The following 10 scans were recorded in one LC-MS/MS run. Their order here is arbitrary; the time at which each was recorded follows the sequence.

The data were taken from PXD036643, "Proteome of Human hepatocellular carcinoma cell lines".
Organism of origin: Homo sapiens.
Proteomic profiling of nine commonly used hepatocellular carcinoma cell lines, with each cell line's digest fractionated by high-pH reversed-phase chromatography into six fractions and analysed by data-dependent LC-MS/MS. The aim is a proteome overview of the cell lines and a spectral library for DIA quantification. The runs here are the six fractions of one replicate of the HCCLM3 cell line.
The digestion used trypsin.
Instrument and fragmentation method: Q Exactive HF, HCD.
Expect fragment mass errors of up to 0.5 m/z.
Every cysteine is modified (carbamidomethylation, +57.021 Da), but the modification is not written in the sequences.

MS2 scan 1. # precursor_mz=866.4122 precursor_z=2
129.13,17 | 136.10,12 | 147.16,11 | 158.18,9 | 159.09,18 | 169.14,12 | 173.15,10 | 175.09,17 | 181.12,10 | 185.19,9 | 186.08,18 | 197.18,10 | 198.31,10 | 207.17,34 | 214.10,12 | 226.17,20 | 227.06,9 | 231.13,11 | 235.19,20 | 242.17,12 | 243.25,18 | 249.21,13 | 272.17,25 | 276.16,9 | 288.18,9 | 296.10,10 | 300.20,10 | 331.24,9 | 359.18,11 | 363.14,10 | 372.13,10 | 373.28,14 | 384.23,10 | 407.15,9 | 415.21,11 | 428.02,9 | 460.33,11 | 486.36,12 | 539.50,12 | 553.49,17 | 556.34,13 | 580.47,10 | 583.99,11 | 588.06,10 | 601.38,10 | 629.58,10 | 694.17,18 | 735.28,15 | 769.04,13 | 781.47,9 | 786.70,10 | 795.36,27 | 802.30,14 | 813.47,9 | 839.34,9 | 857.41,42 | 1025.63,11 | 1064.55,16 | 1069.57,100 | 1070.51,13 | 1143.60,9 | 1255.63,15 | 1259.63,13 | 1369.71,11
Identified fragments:
175.09,y1 +R
272.17,y2 +P
373.28,y3 +T
486.36,y4 +L
1069.57,y9
1255.63,y10 +W
1369.71,y11 +N
235.19,b2 +SF
363.14,b3 +Q
207.17,a2
136.10,Y immonium
159.09,W immonium
1070.51,y9 isotope
Peptide matches:
1. SFQNWPDYAHLTPR - 0.99
Eluted at 56.1 min

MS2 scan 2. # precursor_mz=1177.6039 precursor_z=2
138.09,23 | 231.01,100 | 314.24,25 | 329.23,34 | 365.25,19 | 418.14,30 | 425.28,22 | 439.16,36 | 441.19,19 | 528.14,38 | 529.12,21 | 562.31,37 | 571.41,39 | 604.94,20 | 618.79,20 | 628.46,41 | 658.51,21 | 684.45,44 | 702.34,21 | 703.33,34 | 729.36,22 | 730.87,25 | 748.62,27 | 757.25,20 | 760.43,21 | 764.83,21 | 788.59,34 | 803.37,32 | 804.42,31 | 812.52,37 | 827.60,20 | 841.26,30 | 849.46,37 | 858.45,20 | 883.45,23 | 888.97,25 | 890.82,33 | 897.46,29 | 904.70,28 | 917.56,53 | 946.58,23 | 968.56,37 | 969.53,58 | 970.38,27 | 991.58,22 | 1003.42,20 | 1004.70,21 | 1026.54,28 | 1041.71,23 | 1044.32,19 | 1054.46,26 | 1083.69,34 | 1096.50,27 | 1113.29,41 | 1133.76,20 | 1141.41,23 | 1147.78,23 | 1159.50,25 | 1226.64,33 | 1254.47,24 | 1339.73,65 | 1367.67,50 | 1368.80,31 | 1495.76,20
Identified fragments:
418.14,y4
329.23,b3 +RGD
703.33,b7
917.56,b9 +TL
1054.46,b10 +H
571.41,b11++ +S
1367.67,b13 +LI
684.45,b13++
1495.76,b14 +Q
748.62,b14++
812.52,b15++ +Q
1004.70,y19-H2O++
1026.54,a10
1368.80,b13 isotope
Peptide matches:
1. RGDTSGETLHSLIQQGQQIASK - 0.99
Eluted at 54.7 min

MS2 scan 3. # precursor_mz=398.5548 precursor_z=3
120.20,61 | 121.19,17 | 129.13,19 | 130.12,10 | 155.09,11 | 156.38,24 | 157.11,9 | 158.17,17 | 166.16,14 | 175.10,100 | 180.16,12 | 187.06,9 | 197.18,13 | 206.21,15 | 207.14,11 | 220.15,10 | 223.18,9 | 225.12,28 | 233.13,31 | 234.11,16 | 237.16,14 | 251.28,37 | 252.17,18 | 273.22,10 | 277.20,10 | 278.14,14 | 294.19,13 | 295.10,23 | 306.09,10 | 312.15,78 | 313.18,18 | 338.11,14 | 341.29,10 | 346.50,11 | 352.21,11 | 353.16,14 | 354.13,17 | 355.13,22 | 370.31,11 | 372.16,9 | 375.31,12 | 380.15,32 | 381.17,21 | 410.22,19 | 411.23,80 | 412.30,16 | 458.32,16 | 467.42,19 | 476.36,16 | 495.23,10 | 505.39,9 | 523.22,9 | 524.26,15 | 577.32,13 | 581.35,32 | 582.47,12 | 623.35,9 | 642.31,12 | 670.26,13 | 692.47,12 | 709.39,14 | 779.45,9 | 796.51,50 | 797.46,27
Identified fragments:
175.10,y1 +R
312.15,y2 +H
411.23,y3 +V
581.35,y5 +GL
709.39,y6 +Q
355.13,y6++
796.51,y7 +S
467.42,y8++ +H
670.26,b6
294.19,y2-H2O
295.10,y2-NH3
380.15,b3-H2O
233.13,a2
524.26,y4 or y9++
120.20,F immonium
412.30,y3 isotope
582.47,y5 isotope
797.46,y7 isotope
Peptide matches:
1. FLHSQGLVHR - 0.99
Eluted at 22.8 min

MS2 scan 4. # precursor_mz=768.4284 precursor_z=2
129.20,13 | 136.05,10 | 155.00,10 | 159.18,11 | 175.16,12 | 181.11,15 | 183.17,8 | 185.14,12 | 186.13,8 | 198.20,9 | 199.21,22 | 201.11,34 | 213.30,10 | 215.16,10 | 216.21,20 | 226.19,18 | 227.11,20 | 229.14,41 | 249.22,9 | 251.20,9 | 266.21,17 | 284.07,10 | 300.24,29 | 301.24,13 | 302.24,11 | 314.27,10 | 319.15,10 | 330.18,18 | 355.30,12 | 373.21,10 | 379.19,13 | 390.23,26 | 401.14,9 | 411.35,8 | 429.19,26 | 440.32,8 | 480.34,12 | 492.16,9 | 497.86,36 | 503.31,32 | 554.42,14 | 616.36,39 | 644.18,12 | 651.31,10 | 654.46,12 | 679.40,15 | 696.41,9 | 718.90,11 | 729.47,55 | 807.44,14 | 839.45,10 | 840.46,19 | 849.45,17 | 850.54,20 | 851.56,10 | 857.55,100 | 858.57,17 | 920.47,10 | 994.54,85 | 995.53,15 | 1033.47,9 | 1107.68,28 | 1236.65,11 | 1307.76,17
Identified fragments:
175.16,y1 +R
319.15,y3 +SG
390.23,y4 +A
503.31,y5 +L
616.36,y6 +L
729.47,y7 +L
857.55,y8 +Q
994.54,y9 +H
497.86,y9++
1107.68,y10 +L
554.42,y10++
1236.65,y11 +E
1307.76,y12 +A
654.46,y12++
718.90,y13++ +E
229.14,b2 +VE
300.24,b3 +A
429.19,b4 +E
679.40,b6 +LH
807.44,b7 +Q
920.47,b8 +L
1033.47,b9 +L
215.16,y2-NH3
373.21,y4-NH3
201.11,a2
401.14,a4
651.31,a6
858.57,y8 isotope
995.53,y9 isotope
Peptide matches:
1. VEAELHQLLLASGR - 0.99
Eluted at 52.9 min

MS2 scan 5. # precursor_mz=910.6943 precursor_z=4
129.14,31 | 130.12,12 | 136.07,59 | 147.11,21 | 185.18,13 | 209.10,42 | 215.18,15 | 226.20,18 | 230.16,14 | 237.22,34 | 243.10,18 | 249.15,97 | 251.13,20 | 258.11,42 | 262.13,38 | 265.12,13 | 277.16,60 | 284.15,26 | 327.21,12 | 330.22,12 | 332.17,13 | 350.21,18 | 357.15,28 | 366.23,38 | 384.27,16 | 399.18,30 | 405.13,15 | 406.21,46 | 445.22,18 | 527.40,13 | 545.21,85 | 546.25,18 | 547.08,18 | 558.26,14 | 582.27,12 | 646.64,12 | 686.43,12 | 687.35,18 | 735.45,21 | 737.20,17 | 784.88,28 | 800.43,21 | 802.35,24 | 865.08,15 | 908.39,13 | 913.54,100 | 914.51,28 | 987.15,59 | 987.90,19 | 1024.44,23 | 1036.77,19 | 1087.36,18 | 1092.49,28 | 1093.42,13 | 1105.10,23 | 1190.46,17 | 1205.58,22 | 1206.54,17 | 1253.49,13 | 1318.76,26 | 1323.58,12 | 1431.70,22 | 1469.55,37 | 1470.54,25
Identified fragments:
147.11,y1 +K
262.13,y2 +D
545.21,y5 +PGE
802.35,y7 +PC
1087.36,y10 +PGM
1469.55,y13 +PER
735.45,y13++
865.08,y15++ +CV
913.54,y16++ +P
987.15,y17++ +F
1105.10,y19++ +HV
737.20,y19+++
277.16,b2 +LY
406.21,b3 +E
1092.49,b9
547.08,b9++
1205.58,b10 +L
1318.76,b11 +L
908.39,b15++
129.14,y1-H2O
249.15,a2
784.88,b13++ or y14++
1036.77,b17++ or y18++
136.07,Y immonium
546.25,y5 isotope
1093.42,b9 isotope
1206.54,b10 isotope
1470.54,y13 isotope
Peptide matches:
1. LYELNKDSELLIHVFPCVPERPGMPCPGEDK - 0.99
Eluted at 69.1 min

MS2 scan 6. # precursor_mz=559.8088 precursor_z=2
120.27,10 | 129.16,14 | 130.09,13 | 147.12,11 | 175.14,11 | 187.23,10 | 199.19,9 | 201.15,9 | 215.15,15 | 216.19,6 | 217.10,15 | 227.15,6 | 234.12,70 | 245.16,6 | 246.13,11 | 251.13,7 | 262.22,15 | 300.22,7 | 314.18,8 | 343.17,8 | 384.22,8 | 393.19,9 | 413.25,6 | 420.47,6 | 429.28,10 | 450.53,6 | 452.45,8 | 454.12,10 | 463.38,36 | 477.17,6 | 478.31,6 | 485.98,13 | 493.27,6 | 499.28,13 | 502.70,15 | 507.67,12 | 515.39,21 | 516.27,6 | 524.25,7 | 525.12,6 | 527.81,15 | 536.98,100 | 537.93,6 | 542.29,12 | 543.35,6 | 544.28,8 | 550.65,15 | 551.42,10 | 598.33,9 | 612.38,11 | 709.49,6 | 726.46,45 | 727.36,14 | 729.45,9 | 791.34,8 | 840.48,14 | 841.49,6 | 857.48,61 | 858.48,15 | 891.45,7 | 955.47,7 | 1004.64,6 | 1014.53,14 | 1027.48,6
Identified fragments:
147.12,y1 +K
246.13,y2 +V
343.17,y3 +P
499.28,y4 +R
612.38,y5 +I
726.46,y6 +N
857.48,y7 +M
429.28,y7++
1004.64,y8 +F
502.70,y8++
262.22,b2 +NF
393.19,b3 +M
129.16,y1-H2O
709.49,y6-NH3
840.48,y7-NH3
245.16,b2-NH3
955.47,b8-NH3
234.12,a2
550.65,parent-H2O++
120.27,F immonium
727.36,y6 isotope
841.49,y7-NH3 isotope
858.48,y7 isotope
Peptide matches:
1. NFMNIRPVK - 0.99
Eluted at 39.1 min

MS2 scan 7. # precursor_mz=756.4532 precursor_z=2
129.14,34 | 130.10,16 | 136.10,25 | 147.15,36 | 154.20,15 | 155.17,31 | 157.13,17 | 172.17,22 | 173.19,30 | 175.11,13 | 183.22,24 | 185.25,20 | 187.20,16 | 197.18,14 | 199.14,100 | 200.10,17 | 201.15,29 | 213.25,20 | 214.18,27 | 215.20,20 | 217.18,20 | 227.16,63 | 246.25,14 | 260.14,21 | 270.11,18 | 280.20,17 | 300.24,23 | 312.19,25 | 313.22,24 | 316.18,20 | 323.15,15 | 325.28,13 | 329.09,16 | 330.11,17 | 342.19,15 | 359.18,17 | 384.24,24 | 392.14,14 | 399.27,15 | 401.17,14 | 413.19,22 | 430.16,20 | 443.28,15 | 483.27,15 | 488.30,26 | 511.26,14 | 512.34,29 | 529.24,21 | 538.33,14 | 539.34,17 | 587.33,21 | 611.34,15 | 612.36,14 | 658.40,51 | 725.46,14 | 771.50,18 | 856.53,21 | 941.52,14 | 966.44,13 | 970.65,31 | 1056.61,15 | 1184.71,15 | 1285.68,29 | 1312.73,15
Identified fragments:
147.15,y1 +K
246.25,y2 +V
359.18,y3 +L
488.30,y4 +E
587.33,y5 +V
658.40,y6 +A
856.53,y8 +VV
970.65,y9 +N
1184.71,y11 +DV
1285.68,y12 +T
227.16,b2 +IL
443.28,b4 +TD
129.14,y1-H2O
342.19,y3-NH3
199.14,a2
300.24,a3
Peptide matches:
1. ILTDVNVVAVELVK - 0.99
Eluted at 70.2 min

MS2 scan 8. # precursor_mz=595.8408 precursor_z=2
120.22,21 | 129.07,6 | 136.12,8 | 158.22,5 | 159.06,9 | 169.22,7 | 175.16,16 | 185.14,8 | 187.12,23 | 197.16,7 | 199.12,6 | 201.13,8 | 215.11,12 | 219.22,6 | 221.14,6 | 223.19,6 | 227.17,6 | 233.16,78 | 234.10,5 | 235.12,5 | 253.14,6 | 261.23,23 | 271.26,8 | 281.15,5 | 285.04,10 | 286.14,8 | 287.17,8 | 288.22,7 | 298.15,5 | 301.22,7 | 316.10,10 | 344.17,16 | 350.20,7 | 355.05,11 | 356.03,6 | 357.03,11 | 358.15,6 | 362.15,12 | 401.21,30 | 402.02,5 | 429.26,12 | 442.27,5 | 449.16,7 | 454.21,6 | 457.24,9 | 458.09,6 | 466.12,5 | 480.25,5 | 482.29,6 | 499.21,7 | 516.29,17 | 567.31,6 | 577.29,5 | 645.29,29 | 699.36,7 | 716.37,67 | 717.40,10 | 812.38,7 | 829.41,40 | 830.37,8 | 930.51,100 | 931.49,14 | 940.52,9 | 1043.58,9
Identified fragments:
175.16,y1 +R
401.21,y3 +IL
829.41,y7
215.11,b2 +LT
362.15,b3 +F
812.38,y7-NH3
197.16,b2-H2O
344.17,b3-H2O
187.12,a2
120.22,F immonium
402.02,y3 isotope
830.37,y7 isotope
Peptide matches:
1. LTFADELILR - 0.99
Eluted at 72.5 min

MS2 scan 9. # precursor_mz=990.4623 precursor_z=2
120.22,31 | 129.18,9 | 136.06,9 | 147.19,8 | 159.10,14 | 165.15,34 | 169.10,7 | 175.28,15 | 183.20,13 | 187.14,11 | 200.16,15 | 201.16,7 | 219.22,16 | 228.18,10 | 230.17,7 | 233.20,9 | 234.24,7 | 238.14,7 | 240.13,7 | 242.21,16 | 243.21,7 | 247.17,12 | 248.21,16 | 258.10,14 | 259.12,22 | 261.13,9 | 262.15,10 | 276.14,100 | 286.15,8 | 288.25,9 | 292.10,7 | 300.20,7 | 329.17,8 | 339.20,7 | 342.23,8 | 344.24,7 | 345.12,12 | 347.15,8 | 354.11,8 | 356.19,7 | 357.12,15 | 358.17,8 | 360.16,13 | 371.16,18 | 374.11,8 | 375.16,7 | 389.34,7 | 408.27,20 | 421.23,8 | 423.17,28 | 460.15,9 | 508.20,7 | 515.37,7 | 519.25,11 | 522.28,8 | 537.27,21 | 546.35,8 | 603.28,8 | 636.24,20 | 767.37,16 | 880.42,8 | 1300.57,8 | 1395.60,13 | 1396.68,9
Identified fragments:
147.19,y1 +K
408.27,y3 +CT
537.27,y4 +E
636.24,y5 +V
767.37,y6 +M
880.42,y7 +L
1300.57,y10 +YQE
276.14,b2 +FQ
423.17,b3 +F
522.28,b4 +V
129.18,y1-H2O
230.17,y2-H2O
519.25,y4-H2O
258.10,b2-H2O
259.12,b2-NH3
248.21,y2 or a2
136.06,Y immonium
Peptide matches:
1. FQFVASYQELMVECTK - 0.99
Eluted at 70.9 min

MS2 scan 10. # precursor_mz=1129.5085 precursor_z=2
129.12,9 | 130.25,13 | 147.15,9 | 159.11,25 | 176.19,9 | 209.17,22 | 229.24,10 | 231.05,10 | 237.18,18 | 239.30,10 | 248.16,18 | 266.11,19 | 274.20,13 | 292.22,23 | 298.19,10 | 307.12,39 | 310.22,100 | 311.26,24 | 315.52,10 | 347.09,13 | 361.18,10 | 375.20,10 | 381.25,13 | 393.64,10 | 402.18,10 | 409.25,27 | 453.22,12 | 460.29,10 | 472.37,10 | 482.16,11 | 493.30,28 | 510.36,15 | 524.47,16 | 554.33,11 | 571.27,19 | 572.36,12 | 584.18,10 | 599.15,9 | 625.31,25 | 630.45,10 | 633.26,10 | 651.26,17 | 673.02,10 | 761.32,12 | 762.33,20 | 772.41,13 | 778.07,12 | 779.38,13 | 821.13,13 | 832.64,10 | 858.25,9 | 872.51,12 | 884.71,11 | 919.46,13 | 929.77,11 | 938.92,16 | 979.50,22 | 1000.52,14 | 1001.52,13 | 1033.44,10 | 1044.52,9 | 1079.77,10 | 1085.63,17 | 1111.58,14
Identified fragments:
147.15,y1 +K
307.12,y2 +C
493.30,y3 +W
651.26,y5 +GT
779.38,y6 +Q
979.50,y8 +SI
310.22,b3 +ATH
409.25,b4 +V
510.36,b5 +T
625.31,b6 +D
772.41,b7 +F
919.46,b8 +F
129.12,y1-H2O
633.26,y5-H2O
761.32,y6-H2O
762.33,y6-NH3
292.22,b3-H2O
381.25,a4
159.11,W immonium
Peptide matches:
1. ATHVTDFFTGSDSIQGTWCK - 0.99
Eluted at 61.4 min